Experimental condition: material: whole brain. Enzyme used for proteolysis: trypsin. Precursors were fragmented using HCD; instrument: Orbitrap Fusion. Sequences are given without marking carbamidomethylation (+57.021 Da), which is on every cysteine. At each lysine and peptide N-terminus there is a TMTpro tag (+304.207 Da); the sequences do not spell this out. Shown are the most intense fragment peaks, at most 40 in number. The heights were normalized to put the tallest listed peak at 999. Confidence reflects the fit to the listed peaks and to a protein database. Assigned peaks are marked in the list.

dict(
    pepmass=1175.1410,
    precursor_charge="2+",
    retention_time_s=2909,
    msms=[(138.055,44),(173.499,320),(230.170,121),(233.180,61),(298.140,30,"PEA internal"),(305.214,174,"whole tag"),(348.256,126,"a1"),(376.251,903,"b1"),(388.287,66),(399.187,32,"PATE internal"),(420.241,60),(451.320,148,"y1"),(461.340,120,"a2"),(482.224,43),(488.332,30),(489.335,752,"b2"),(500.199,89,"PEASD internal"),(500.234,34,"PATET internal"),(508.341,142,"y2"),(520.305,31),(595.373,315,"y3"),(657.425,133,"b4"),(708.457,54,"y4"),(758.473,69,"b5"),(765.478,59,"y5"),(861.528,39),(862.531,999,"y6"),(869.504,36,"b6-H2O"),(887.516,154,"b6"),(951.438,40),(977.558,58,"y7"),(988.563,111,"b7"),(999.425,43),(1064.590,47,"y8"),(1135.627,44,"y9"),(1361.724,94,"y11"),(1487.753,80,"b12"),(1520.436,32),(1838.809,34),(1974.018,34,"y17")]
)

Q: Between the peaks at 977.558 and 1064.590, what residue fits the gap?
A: The spacing of 87.032 matches serine (S), whose residue mass is 87.032.

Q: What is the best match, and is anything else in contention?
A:
* ALPATETPEASDPGISGK 0.99

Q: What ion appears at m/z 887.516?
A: m/z 887.516, ion b6, the first 6 residues (ALPATE), charge 1+.